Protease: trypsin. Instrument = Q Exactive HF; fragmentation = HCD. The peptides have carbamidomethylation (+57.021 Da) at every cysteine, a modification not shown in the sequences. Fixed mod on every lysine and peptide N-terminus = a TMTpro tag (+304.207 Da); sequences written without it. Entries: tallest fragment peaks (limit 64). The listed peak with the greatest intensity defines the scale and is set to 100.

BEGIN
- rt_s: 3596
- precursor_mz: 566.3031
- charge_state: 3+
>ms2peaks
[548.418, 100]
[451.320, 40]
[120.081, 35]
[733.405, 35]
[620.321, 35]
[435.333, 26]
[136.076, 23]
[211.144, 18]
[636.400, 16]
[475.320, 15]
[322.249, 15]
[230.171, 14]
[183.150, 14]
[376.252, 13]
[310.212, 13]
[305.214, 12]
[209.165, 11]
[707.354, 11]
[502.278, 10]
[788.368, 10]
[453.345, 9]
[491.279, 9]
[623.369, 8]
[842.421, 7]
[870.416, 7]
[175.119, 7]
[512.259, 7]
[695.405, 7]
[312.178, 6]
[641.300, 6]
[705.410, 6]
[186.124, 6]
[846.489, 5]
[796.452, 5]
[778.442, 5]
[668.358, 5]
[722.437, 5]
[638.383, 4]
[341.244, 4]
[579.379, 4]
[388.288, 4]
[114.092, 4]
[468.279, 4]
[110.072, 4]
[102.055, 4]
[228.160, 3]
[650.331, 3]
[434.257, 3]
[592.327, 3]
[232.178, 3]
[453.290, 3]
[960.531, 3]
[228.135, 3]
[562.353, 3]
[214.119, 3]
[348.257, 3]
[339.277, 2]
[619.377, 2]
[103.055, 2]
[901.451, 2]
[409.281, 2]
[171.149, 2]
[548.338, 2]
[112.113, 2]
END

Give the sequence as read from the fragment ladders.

The 3+ precursor at m/z 566.3031 corresponds to a neutral mass of 1695.887 Da.

y-ion ladder, read starting at the C-terminus, from H2O plus a proton (19.018):
y1 175.119: +156.101 = R
y2 312.178: +137.059 = H
y4 512.259: +200.081 = a mass that would fit A + E
y5 641.300: +129.041 = E
y6 788.368: +147.068 = F
y7 901.451: +113.083 = L/I
Delta (MH+ - last y): 795.44 = a stretch that the mass alone does not identify

b ions read from the N-terminal end; the starting point is a proton (1.007):
b1 376.252: +375.245 = A with the terminal +304.21
b2 475.320: +99.068 = V
b3 638.383: +163.063 = Y
b4 695.405: +57.022 = G
b5 796.452: +101.047 = T

These singly charged ions give only part of the sequence: AVYGTLFE<gap 200.081>HR. I and L are not distinguished.

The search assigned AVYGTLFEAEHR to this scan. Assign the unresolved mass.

AE accounts for the 200.081 gap (calc. 200.080).
Total: 1695.891 Da calculated, 1695.887 Da from the precursor.

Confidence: near certain, 99%
Fragment matches:
175.119  y1
312.178  y2
512.259  y4
641.300  y5
788.368  y6
901.451  y7
376.252  b1
475.320  b2
638.383  b3
695.405  b4
796.452  b5
778.442  b5-H2O
348.257  a1
102.055  imm E
110.072  imm H
120.081  imm F
136.076  imm Y
305.214  whole tag